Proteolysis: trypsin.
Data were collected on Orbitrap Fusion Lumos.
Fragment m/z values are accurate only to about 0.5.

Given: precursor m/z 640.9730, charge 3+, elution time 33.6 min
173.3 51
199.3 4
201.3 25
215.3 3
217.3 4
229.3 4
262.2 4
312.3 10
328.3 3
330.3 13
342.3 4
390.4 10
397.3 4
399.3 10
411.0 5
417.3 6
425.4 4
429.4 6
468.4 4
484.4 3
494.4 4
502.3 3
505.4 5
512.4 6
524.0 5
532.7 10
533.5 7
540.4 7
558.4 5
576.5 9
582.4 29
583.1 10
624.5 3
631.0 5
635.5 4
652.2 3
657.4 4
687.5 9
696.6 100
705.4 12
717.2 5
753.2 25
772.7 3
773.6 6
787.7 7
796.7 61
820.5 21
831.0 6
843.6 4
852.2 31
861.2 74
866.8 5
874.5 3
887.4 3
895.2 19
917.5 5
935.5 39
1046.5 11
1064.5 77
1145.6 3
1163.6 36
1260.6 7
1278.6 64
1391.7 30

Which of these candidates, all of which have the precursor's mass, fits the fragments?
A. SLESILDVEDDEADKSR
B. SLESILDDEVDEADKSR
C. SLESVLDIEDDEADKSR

SLESILDVEDDEADKSR, listed as A.

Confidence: 0.99
Peak identities: 696.6 (y12^2) | 1064.5 (y9) | 861.2 (y15^2) | 1278.6 (y11) | 796.7 (y14^2) | 173.3 (a2) | 935.5 (y8) | 1163.6 (y10) | 852.2 (y15-H2O^2) | 1391.7 (y12) | 582.4 (y10^2) | 201.3 (b2) | 753.2 (y13^2) | 820.5 (y7) | 330.3 (b3) | 705.4 (y6) | 1046.5 (y9-H2O) | 312.3 (b3-H2O) | 532.7 (y9^2) | 390.4 (y3) | 399.3 (b4-H2O) | 576.5 (y5) | 687.5 (y12-H2O^2 or y6-H2O) | 1260.6 (y11-H2O) | 512.4 (b5-H2O) | 429.4 (b8^2) | 417.3 (b4) | 505.4 (y4) | 558.4 (y5-H2O) | 468.4 (y8^2) | 262.2 (y2) | 1145.6 (y10-H2O)